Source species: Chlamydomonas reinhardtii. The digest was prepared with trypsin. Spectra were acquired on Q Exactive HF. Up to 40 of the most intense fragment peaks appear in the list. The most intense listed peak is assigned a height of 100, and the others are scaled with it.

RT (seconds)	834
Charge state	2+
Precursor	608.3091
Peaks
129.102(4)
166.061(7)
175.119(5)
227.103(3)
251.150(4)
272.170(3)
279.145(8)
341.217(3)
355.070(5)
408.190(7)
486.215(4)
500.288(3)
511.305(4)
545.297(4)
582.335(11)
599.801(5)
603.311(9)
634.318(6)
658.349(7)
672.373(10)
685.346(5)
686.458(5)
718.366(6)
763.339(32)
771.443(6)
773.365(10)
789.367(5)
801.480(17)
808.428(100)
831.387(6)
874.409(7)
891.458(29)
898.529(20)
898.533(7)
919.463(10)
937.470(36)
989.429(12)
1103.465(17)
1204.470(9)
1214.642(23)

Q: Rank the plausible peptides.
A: [+27.9949]-HIEPEAPAPAR 85%

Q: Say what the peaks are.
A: 175.119 [y1], 511.305 [y5], 582.335 [y6], 808.428 [y8], 937.470 [y9], 166.061 [b1], 279.145 [b2], 408.190 [b3], 919.463 [y9-H2O], 251.150 [a2], 599.801 [precursor-NH3 2+], 227.103 [int(EP)]

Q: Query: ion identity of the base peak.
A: The identity of the m/z 808.428 peak is y8: the last 8 residues (PEAPAPAR), charge 1+.

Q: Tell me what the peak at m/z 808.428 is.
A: m/z 808.428 = y8; the last 8 residues (PEAPAPAR), charge 1+.